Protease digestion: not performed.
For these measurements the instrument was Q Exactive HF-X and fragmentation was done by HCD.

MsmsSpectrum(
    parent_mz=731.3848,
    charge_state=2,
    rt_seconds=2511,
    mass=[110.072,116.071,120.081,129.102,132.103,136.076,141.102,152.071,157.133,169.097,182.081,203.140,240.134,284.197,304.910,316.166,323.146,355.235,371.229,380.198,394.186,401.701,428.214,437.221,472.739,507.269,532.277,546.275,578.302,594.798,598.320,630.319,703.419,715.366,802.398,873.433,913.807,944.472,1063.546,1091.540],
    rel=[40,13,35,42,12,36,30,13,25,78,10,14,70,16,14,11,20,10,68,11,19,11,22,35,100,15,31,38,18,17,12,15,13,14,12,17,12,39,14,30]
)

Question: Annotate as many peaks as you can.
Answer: 472.739 = b10++, 169.097 = int PA, 371.229 = y4, 110.072 = imm(H), 944.472 = b10, 546.275 = b11++, 437.221 = b9++, 120.081 = imm(F), 1091.540 = b11, 141.102 = int PA-CO, 428.214 = b9-H2O++, 323.146 = b3, 394.186 = b4, 578.302 = b6, 873.433 = b9, 594.798 = b12++, 630.319 = b13++, 507.269 = b5, 1063.546 = a11, 203.140 = y2, 715.366 = b7, 802.398 = b8, 401.701 = b8++, 316.166 = int AFP

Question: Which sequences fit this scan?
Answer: NAHAIAHSAAFPAIA, 0.99

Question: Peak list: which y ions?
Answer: y2 and y4.

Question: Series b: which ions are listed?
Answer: b3, b4, b5, b6, b7, b8, b9, b10, b11, b12 and b13.